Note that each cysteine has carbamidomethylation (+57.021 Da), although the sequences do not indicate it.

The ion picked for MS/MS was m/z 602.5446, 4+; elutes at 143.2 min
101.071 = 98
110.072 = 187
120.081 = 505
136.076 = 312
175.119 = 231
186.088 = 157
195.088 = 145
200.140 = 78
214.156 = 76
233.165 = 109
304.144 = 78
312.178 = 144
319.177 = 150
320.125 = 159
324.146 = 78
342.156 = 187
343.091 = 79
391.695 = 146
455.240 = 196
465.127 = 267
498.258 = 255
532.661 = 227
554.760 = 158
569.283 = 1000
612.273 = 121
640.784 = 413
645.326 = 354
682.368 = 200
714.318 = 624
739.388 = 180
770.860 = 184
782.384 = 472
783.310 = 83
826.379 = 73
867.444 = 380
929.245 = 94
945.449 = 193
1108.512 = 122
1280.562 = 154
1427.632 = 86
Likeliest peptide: HGFLNLGQIFGDYYHFWHR
Estimated confidence: 99%
Elemental formula: C117H151N31O26
Calculated monoisotopic mass: 2406.1447 Da
Share of listed intensity explained: 86%
Protein's organism: Homo sapiens
Neutral mass: 2406.149 Da
Stretches of unproven order: H1-G2
Assigned peaks:
imm(Q) 101.071
imm(H) 110.072
imm(F) 120.081
imm(Y) 136.076
y1 175.119
int GQ 186.088
b2 195.088
y2 312.178
int FGD 320.125
b3-H2O 324.146
b3 342.156
y5++ 391.695
b4 455.240
y3 498.258
y7++ 554.760
b5 569.283
y8++ 612.273
y9++ 640.784
y4 645.326
b6 682.368
y10++ 714.318
b7 739.388
y11++ 770.860
y5 782.384
y12-NH3++ 826.379
b8 867.444
y6 945.449
y7 1108.512
y9 1280.562
y10 1427.632

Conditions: The sample was prepared from Homo sapiens. Recorded for this sample: material: stimulated saliva; extract: LysC and trypsin digest; method: nano-LC C18 reversed phase, Q Exactive HF, top12 DDA HCD. The sample was digested using trypsin. MS2 fragmentation method: HCD.